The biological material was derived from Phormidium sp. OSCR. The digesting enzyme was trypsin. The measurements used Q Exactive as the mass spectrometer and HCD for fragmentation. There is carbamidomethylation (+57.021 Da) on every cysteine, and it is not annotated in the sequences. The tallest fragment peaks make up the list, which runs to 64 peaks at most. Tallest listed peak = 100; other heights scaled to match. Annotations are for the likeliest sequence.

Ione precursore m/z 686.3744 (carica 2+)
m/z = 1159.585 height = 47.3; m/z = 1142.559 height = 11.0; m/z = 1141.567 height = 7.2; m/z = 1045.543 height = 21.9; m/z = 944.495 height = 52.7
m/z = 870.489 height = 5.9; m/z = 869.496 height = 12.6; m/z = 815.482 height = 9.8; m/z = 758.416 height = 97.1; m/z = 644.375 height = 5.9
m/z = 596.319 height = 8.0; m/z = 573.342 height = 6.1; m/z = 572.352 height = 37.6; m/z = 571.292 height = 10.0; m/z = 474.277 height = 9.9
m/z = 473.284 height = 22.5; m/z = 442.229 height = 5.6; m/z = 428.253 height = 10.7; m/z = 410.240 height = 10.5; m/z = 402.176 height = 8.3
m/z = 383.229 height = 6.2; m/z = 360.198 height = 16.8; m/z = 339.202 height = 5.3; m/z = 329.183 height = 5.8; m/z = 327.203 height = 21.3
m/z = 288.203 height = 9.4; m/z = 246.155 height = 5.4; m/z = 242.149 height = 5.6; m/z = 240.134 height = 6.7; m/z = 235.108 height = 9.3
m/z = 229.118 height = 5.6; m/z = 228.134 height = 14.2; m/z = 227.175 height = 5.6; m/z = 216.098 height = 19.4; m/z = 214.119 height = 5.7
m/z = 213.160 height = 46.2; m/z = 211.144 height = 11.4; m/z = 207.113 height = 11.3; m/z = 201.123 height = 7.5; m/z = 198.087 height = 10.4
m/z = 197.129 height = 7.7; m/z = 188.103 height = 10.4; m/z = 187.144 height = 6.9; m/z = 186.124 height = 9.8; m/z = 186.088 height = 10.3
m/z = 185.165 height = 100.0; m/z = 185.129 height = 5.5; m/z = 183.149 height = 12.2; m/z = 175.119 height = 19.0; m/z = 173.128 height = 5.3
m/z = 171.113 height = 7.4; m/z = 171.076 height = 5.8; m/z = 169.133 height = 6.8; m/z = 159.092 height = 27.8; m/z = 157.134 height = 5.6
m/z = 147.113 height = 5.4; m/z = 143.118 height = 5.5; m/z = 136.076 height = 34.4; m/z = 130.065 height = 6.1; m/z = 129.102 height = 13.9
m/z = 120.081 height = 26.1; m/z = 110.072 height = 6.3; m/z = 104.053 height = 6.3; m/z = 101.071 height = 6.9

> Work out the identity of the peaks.
185.165: a2 | 758.416: y7 | 944.495: y8 | 1159.585: y10 | 213.160: b2 | 572.352: y5 | 159.092: Imm-W | 473.284: y4 | 1045.543: y9 | 327.203: b3 | 216.098: internal-NT | 360.198: y3 | 228.134: internal-IN | 1142.559: y10-NH3 | 428.253: b4 | 410.240: b4-H2O | 198.087: internal-NT-H2O | 188.103: internal-NT-CO | 571.292: y10-H2O(2+) | 402.176: internal-NTW | 596.319: b5-H2O | 1141.567: y10-H2O | 329.183: internal-INT | 442.229: internal-DVIN | 246.155: y2

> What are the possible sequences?
#1 VINTWADVINRA | very strong, 99%